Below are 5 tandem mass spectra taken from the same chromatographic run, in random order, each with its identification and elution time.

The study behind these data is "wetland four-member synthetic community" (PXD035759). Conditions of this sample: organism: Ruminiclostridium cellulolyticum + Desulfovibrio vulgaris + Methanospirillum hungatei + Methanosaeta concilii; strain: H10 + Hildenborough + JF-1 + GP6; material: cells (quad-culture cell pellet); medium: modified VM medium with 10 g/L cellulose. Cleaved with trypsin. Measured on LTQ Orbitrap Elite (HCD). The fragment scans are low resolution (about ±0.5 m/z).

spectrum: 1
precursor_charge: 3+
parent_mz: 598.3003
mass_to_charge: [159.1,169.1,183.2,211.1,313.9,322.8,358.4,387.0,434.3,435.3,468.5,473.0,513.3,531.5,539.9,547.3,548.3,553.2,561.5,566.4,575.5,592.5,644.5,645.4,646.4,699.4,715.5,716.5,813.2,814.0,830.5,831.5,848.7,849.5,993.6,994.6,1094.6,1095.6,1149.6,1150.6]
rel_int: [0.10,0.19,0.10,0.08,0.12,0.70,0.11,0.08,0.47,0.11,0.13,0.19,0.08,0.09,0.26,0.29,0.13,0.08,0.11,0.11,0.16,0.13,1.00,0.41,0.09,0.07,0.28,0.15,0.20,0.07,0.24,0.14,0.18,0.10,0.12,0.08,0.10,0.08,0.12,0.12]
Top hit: PATDKWTYDAPLTTGR (confident, 99%)
Assignments: imm(W) (159.1), b(2) (169.1), y(6)(2+) (322.8), y(7)(2+) (358.4), y(4) (434.3), y(4) M+1 (435.3), b(5) (513.3), b(9)(2+) (539.9), y(5) (547.3), y(5) M+1 (548.3), b(10)-18(2+) or y(15)(3+) (566.4), b(10)(2+) (575.5), parent-18(3+) (592.5), y(6) (644.5), y(6) M+1 (645.4), b(6) (699.4), y(7) (715.5), y(7) M+1 (716.5), y(14)(2+) (813.2), y(8) (830.5), y(8) M+1 (831.5), y(15)(2+) (848.7), y(9) (993.6), y(9) M+1 (994.6), y(10) (1094.6), y(10) M+1 (1095.6), b(10) (1149.6)
RT (min): 31.7

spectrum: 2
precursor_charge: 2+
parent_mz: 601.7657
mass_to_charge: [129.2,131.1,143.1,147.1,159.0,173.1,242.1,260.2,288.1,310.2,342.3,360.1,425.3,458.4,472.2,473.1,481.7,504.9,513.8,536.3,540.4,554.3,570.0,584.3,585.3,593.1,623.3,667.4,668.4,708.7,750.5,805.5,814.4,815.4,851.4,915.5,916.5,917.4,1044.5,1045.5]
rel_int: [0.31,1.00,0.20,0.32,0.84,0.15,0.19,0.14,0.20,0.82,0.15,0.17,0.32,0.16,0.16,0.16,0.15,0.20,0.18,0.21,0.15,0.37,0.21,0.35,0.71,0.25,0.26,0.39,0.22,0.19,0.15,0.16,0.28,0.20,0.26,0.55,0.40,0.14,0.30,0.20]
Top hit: SAETM(ox)IEDYK (confident, 99%)
Assignments: y(1)-18 (129.2), a(2) (131.1), y(1) (147.1), b(2) (159.0), a(3) (260.2), b(3) (288.1), y(2) (310.2), y(3) (425.3), y(7)(2+) (458.4), y(8)-18(2+) (513.8), b(5) (536.3), y(4) (554.3), parent-18(2+) (593.1), y(5) (667.4), y(5) M+1 (668.4), y(6) (814.4), y(7) (915.5), y(7) M+1 (916.5), y(8) (1044.5), y(8) M+1 (1045.5)
RT (min): 19.5

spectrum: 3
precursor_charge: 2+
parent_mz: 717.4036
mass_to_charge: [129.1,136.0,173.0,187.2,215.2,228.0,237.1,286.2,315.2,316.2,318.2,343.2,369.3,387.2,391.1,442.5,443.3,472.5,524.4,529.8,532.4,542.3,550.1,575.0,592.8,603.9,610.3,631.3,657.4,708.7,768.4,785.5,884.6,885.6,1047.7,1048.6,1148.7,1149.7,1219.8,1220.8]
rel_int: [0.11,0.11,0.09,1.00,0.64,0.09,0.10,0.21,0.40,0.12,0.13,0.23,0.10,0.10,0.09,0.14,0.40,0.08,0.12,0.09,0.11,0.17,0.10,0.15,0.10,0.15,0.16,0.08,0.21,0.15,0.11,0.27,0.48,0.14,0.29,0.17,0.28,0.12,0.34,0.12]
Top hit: TLATYVQDVKPAK (confident, 99%)
Assignments: y(1)-18 (129.1), imm(Y) (136.0), a(2) (187.2), b(2) (215.2), b(3) (286.2), y(3) (315.2), b(4)-18 (369.3), b(4) (387.2), y(4) (443.3), y(5)-18 or y(9)(2+) (524.4), b(5)-18 (532.4), y(5) (542.3), y(10)(2+) (575.0), y(11)(2+) (610.3), b(6)-18 (631.3), y(6) (657.4), parent-18(2+) (708.7), y(7)-17 (768.4), y(7) (785.5), y(8) (884.6), y(8) M+1 (885.6), y(9) (1047.7), y(9) M+1 (1048.6), y(10) (1148.7), y(10) M+1 (1149.7), y(11) (1219.8), y(11) M+1 (1220.8)
RT (min): 24.9

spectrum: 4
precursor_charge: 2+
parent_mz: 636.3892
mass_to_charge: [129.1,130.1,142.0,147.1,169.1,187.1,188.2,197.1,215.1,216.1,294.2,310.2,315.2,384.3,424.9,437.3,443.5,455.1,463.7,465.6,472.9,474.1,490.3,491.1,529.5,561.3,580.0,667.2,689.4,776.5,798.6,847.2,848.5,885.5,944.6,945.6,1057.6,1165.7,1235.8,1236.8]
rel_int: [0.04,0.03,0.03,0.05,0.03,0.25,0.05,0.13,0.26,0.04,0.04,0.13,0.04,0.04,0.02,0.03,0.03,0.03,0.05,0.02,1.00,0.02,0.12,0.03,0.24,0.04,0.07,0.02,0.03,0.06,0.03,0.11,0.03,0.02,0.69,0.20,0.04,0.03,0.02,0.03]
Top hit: ITIPASKAPVFK (confident, 99%)
Assignments: y(1)-18 (129.1), y(1) (147.1), a(2) (187.1), b(2)-18 (197.1), b(2) (215.1), y(2) (294.2), b(3)-18 (310.2), y(9)-18(2+) (463.7), y(9)(2+) (472.9), y(4) (490.3), y(10)(2+) (529.5), y(5) (561.3), y(11)(2+) (580.0), y(6) (689.4), y(7) (776.5), y(9) (944.6), y(9) M+1 (945.6), y(10) (1057.6)
RT (min): 31.5

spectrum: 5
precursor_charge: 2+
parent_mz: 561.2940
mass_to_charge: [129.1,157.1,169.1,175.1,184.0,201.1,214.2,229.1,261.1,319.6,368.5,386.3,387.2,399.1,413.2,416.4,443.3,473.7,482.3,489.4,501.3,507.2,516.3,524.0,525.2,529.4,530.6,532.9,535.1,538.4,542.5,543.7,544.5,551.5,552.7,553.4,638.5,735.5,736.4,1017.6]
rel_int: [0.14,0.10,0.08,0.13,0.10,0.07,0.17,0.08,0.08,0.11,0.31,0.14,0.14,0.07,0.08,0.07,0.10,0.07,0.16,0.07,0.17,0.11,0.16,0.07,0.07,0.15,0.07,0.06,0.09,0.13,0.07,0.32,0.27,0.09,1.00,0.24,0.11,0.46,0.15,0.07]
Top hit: GTNNPHNVLR (confident, 99%)
Assignments: y(1)-18 (157.1), y(1) (175.1), y(6)(2+) or b(7)(2+) (368.5), b(4) or y(3) (387.2), y(8)(2+) (482.3), y(4) (501.3), y(9)-18(2+) (524.0), y(9)(2+) (532.9), parent-18(2+) (552.7), y(5) (638.5), y(6) (735.5), y(6) M+1 (736.4)
RT (min): 14.4